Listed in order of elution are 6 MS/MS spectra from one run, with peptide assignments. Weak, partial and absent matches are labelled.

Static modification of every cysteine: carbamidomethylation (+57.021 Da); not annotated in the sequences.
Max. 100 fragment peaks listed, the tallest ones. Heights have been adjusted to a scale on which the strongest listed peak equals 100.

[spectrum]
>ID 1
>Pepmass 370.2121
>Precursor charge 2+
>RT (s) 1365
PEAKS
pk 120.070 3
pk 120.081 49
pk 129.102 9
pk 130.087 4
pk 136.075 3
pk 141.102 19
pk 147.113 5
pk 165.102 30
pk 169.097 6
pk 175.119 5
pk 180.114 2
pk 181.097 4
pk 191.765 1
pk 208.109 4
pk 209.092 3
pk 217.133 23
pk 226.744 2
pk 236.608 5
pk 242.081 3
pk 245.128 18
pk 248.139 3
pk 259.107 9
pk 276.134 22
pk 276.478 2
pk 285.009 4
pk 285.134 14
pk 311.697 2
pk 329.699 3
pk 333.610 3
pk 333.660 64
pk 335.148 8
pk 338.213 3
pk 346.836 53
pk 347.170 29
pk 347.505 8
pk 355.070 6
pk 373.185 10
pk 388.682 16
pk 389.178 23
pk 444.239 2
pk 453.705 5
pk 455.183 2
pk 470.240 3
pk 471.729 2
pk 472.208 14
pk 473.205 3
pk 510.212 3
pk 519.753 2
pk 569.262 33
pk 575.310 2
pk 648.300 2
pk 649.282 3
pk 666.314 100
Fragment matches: none
Best hit: unassigned

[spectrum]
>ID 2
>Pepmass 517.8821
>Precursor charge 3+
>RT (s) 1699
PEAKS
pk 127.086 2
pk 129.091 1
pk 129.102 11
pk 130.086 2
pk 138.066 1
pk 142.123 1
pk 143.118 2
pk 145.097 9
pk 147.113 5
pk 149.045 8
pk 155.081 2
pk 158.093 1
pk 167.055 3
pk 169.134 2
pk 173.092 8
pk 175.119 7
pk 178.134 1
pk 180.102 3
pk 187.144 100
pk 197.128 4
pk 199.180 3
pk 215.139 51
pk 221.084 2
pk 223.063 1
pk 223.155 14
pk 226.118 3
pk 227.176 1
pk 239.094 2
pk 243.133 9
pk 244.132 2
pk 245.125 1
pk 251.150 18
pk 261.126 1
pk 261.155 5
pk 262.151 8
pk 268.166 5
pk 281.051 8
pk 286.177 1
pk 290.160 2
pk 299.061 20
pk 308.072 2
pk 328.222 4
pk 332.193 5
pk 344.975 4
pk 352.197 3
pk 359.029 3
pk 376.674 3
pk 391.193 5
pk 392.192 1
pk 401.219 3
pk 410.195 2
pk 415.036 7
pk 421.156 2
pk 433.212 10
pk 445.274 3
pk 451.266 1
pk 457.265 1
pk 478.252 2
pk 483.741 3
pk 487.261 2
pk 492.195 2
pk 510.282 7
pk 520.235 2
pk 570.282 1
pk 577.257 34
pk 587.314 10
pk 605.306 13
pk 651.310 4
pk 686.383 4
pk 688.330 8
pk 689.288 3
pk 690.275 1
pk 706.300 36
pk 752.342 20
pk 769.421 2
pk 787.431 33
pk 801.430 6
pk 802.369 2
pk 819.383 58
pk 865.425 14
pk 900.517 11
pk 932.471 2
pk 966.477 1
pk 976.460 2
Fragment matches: none
Best hit: none found
Some peaks fit a peptide that may have been co-isolated: TLLEGEESR/2 at m/z 517.26, with y1 175.119, b2 215.139, y2 262.151, b3 328.222, y3 391.193, b4 457.265, y4 520.235, y5 577.257, y6 706.300, y7 819.383, y8 932.471

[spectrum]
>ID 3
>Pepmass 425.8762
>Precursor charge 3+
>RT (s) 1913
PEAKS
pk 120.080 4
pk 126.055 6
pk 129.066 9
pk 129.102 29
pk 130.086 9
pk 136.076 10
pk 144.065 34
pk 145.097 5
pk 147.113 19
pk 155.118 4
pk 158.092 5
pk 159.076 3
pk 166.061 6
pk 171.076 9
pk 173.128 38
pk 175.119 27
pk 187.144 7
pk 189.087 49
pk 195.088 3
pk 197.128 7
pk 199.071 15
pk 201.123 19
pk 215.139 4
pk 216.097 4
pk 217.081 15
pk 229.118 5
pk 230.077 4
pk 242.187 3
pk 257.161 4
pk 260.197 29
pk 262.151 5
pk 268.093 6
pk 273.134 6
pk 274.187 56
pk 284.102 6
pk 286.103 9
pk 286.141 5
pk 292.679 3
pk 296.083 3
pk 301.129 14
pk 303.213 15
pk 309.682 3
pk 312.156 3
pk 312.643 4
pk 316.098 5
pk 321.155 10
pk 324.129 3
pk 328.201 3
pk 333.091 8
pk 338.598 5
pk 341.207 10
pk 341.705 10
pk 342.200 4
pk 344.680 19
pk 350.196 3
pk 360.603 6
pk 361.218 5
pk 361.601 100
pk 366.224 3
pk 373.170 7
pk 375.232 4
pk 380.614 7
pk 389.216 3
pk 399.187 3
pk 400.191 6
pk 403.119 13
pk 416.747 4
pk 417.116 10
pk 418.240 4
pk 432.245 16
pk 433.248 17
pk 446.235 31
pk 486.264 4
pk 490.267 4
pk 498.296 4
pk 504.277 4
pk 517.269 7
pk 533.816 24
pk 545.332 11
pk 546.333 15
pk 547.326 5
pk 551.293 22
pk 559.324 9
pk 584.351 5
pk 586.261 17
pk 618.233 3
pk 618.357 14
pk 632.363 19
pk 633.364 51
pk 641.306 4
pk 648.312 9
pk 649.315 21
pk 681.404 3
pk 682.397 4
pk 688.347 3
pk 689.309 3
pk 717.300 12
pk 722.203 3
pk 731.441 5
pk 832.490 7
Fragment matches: none
Best hit: no reliable match

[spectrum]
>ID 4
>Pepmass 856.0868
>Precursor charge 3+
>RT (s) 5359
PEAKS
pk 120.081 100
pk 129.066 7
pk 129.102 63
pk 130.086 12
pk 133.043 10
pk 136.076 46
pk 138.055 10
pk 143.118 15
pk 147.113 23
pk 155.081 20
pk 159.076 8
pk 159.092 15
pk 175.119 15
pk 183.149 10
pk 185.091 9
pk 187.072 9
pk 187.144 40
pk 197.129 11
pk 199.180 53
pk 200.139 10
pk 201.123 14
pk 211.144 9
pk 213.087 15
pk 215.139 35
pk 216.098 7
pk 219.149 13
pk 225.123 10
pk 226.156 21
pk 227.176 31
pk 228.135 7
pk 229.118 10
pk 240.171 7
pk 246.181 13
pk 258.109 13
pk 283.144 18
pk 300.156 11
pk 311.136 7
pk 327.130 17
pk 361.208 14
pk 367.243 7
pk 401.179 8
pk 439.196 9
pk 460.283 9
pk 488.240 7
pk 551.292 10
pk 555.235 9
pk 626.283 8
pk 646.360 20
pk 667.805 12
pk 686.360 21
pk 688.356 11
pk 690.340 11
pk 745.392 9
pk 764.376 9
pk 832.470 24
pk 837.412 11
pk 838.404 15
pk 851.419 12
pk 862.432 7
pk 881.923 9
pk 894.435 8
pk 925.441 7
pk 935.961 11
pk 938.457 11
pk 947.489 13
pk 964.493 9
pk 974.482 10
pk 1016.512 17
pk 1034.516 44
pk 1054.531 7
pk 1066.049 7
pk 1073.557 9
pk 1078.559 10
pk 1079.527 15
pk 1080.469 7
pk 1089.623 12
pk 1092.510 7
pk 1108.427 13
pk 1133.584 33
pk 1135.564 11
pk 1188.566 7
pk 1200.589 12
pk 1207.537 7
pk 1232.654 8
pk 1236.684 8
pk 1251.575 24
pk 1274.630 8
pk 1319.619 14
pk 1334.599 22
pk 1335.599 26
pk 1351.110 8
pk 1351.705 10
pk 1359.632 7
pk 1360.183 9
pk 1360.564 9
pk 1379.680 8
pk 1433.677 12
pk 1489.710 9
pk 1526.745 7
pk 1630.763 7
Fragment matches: none
Best hit: unknown

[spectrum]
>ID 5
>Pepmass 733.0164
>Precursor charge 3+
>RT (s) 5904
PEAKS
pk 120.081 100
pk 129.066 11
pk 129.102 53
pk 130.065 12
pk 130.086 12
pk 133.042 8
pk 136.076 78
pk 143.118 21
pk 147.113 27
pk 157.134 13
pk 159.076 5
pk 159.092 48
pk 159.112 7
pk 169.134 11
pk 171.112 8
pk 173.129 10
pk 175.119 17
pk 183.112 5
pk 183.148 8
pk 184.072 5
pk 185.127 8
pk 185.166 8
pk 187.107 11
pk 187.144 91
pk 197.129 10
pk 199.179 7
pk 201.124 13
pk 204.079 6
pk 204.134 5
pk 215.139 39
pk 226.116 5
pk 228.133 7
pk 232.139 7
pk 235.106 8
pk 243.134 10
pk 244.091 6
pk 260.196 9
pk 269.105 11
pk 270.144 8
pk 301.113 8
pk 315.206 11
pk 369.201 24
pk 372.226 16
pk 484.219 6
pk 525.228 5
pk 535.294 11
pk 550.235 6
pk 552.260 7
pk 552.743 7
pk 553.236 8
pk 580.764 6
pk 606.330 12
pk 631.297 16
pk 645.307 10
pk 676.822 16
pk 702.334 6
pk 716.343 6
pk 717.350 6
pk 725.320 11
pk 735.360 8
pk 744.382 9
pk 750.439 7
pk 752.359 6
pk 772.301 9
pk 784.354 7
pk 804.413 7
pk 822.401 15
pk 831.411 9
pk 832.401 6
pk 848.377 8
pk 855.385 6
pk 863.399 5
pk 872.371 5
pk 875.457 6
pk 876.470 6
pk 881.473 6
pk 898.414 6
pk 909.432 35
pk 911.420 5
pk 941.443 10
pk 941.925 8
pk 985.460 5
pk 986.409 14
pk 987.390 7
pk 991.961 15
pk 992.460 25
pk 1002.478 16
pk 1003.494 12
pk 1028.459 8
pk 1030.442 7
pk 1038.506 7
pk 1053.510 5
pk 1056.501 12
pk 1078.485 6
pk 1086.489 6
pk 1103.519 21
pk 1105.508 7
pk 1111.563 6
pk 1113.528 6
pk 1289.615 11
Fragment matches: none
Best hit: no confident match

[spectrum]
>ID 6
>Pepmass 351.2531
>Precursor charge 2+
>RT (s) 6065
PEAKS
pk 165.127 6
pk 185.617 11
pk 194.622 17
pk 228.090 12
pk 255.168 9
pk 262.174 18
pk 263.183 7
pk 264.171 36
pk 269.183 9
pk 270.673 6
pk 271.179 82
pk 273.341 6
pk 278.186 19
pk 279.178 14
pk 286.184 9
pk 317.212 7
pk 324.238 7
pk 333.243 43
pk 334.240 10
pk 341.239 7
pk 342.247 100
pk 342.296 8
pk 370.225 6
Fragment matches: none
Best hit: no peptide assigned

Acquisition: Organism of origin: Dicentrarchus labrax. Recorded for this sample: material: blood serum. Proteins were subjected to digestion with trypsin. Instrument = Orbitrap Exploris 480.